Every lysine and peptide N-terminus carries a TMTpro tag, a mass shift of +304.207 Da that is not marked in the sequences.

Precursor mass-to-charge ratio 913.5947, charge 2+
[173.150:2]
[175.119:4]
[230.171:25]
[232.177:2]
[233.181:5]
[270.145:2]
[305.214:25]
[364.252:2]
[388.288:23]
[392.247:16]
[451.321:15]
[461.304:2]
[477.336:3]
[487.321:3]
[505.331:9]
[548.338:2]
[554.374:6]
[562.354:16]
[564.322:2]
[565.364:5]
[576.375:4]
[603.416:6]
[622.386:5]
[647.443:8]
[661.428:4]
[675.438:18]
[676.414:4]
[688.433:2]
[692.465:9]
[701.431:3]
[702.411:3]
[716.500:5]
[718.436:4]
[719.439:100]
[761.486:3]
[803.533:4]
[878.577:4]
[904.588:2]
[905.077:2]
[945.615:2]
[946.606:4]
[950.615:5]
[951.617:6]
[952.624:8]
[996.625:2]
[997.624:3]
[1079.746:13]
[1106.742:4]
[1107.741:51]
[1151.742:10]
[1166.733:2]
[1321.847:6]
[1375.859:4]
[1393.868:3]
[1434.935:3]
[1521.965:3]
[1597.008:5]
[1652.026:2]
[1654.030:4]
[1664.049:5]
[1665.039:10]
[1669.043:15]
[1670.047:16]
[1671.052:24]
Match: SLGLKPGNK 0.99
Mods: only the fixed ones
Calculated mass: 1825.1607 Da
Explained intensity: 62%
Bonds covered: 8 of 8
Organism: Mus musculus
Precursor neutral mass: 1825.175 Da
Annotated peaks:
[173.150:2] [?]
[175.119:4] [?]
[230.171:25] [?]
[232.177:2] [?]
[233.181:5] [?]
[270.145:2] [?]
[305.214:25] [intact tag]
[364.252:2] [a1]
[388.288:23] [?]
[392.247:16] [b1]
[451.321:15] [y1]
[461.304:2] [?]
[477.336:3] [a2]
[487.321:3] [b2-H2O]
[505.331:9] [b2]
[548.338:2] [y2-NH3]
[554.374:6] [b5^2]
[562.354:16] [b3]
[564.322:2] [?]
[565.364:5] [y2]
[576.375:4] [y5^2]
[603.416:6] [internal GLK]
[622.386:5] [y3]
[647.443:8] [a4]
[661.428:4] [y7^2]
[675.438:18] [b4]
[676.414:4] [?]
[688.433:2] [b8^2]
[692.465:9] [?]
[701.431:3] [y4-H2O]
[702.411:3] [y4-NH3]
[716.500:5] [internal LGLK]
[718.436:4] [?]
[719.439:100] [y4]
[761.486:3] [?]
[803.533:4] [?]
[878.577:4] [?]
[904.588:2] [precursor-H2O^2]
[905.077:2] [precursor-NH3^2]
[945.615:2] [?]
[946.606:4] [?]
[950.615:5] [?]
[951.617:6] [?]
[952.624:8] [?]
[996.625:2] [?]
[997.624:3] [?]
[1079.746:13] [a5]
[1106.742:4] [?]
[1107.741:51] [b5]
[1151.742:10] [y5]
[1166.733:2] [?]
[1321.847:6] [y7]
[1375.859:4] [b8]
[1393.868:3] [?]
[1434.935:3] [y8]
[1521.965:3] [?]
[1597.008:5] [?]
[1652.026:2] [?]
[1654.030:4] [?]
[1664.049:5] [?]
[1665.039:10] [?]
[1669.043:15] [?]
[1670.047:16] [?]
[1671.052:24] [?]

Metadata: Taxon: Mus musculus. Proteolytic enzyme: trypsin. Precursors were fragmented using HCD; instrument: Orbitrap Exploris 480.